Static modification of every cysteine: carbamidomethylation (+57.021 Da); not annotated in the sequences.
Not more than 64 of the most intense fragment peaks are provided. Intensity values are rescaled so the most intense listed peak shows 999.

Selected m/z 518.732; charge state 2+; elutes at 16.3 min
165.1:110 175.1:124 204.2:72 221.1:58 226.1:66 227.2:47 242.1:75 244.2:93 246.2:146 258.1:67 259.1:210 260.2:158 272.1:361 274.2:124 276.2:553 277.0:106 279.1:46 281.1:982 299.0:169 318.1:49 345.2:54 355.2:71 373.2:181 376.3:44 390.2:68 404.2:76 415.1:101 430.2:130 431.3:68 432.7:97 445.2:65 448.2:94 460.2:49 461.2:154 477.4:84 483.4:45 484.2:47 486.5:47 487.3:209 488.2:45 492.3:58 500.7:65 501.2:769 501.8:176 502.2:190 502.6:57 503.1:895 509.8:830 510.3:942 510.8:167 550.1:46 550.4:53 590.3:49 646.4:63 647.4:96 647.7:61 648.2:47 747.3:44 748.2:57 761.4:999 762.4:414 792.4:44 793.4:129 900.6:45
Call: FQNCGGTPR [0.99]
Chemical formula: C42H65N15O14S
Theoretical neutral mass: 1035.4556 Da
Cleavages seen: 8 of 8
Order not fixed by the main ion series: none
Assigned peaks:
m/z 175.1: y1
m/z 244.2: y5^2+
m/z 258.1: b2-18
m/z 259.1: b2-17
m/z 272.1: y2
m/z 276.2: b2
m/z 355.2: y3-18
m/z 373.2: y3
m/z 390.2: b3
m/z 430.2: y4
m/z 445.2: y8^2+
m/z 487.3: y5
m/z 488.2: y5 isotope
m/z 509.8: precursor-18^2+
m/z 550.1: b4
m/z 590.3: b5-17
m/z 647.4: y6
m/z 747.3: b7-18
m/z 748.2: b7-17
m/z 761.4: y7
m/z 762.4: y7 isotope

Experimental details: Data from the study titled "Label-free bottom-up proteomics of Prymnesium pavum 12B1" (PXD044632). The biological source of the sample is Prymnesium parvum. The sample: strain: 12B1; material: lyophilized cell pellet; extract: tryptic peptides (urea/SDS lysate). For digestion, trypsin was used. Precursors were fragmented using CID; instrument: Orbitrap Fusion. MS2 resolution: low (0.5 m/z tolerance).